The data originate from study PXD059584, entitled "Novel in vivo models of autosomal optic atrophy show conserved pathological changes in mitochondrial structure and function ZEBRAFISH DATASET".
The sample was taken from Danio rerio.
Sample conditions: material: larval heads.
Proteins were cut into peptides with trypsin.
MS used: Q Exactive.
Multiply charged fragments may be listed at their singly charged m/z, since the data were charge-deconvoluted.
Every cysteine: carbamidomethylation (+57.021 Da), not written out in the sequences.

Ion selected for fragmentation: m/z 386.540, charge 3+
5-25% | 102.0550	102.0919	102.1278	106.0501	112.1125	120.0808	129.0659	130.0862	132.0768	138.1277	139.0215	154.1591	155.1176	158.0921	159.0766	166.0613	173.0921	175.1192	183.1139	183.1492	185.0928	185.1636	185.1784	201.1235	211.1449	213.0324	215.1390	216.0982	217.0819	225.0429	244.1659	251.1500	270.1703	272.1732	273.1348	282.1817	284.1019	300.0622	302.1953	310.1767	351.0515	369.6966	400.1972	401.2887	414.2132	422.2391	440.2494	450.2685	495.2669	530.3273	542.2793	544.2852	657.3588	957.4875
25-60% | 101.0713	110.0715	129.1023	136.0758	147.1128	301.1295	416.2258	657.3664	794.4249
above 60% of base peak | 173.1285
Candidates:
1. TVYHLQPSGR	0.99
PTMs: none
Elemental formula: C51H80N16O15
Share of listed intensity explained: 44%
Bonds covered: 6 of 9
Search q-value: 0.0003
Source protein: S-adenosylmethionine synthase (mat1a, Q7ZW04)
Protein positions: 235-244
Precursor neutral mass: 1156.598 Da
Stretches of unproven order: T1-V2, P7-G9
Peak identities: 175.12: y1 +R, 416.23: y4 +PSG, 544.29: y5 +Q, 657.37: y6 +L, 794.42: y7 +H, 957.49: y8 +Y, 201.12: b2 +TV, 158.09: y1-17, 183.11: b2-18, 173.13: a2, 400.20: internal VYH, 414.21: internal YHL, 101.07: immonium Q, 110.07: immonium H, 136.08: immonium Y